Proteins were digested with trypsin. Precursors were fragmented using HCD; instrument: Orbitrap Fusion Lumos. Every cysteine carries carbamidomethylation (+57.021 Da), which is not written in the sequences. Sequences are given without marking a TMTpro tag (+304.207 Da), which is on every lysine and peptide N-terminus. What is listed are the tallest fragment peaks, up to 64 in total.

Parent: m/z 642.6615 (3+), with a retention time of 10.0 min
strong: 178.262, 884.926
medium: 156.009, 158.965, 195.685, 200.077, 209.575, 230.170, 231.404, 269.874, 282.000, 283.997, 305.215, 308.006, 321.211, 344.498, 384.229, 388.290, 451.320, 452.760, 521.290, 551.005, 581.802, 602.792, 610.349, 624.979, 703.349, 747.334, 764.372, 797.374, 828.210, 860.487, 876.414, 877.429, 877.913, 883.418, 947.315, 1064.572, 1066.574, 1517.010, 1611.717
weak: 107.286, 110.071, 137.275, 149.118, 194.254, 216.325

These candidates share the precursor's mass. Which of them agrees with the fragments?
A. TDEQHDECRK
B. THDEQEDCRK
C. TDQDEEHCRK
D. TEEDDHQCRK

Choice C, TDQDEEHCRK.

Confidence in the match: confident, 98%
Marked peaks:
immonium H 110.071
intact tag 305.215
y3(2+) 384.229
y1 451.320
y4(2+) 452.760
b2 521.290
y6(2+) 581.802
y8(2+) 703.349
b4 764.372